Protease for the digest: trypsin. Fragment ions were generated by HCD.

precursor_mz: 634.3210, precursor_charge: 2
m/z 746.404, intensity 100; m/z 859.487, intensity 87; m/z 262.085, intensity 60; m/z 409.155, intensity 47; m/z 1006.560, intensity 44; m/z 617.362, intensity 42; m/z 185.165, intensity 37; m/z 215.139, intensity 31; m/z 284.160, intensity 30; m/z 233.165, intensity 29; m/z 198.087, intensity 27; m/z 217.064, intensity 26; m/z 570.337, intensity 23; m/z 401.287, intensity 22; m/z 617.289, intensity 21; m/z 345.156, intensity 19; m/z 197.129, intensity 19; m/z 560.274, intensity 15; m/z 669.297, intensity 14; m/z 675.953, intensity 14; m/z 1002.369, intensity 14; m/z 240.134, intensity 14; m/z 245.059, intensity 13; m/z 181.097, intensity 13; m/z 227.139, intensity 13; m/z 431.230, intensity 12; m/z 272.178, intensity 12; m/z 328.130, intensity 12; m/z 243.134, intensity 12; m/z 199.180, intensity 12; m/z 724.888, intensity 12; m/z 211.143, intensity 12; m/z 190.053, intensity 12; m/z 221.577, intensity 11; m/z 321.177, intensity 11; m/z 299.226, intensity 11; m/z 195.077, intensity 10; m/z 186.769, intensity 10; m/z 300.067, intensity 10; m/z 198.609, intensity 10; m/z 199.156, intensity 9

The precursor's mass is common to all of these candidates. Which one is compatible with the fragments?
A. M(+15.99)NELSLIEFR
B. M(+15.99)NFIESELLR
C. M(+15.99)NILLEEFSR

(B)

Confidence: secure
Marked peaks: [(198.087, "b2-64"), (215.139, "int. IE-28"), (243.134, "int. IE"), (245.059, "b2-17"), (262.085, "b2"), (345.156, "b3-64"), (401.287, "y3"), (409.155, "b3"), (617.362, "y5"), (746.404, "y6"), (859.487, "y7"), (1006.560, "y8")]